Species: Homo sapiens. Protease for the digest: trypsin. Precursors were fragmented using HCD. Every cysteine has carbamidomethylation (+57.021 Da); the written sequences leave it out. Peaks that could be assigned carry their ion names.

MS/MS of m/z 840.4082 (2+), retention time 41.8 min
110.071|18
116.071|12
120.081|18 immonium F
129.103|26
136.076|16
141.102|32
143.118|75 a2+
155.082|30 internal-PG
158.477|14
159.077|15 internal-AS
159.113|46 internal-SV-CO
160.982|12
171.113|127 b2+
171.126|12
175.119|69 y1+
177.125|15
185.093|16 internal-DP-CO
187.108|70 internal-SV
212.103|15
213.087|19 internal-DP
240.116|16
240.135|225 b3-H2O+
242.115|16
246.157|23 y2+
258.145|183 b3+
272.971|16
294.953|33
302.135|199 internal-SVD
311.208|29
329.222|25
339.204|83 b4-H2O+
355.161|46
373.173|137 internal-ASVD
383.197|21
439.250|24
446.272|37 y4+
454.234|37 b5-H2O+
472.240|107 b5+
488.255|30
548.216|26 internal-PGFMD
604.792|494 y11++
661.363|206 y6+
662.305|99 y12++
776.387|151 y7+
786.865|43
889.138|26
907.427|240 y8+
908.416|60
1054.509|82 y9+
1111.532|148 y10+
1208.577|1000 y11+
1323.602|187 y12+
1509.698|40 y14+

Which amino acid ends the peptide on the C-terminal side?
Residue: arginine (R).

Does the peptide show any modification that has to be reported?
No, none.

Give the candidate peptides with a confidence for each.
VASVDPGFMDSQSLAR - 99%

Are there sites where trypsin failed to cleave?
Zero.

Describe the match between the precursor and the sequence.
Using the theoretical m/z of 840.4065, one obtains an error of +2.0 ppm.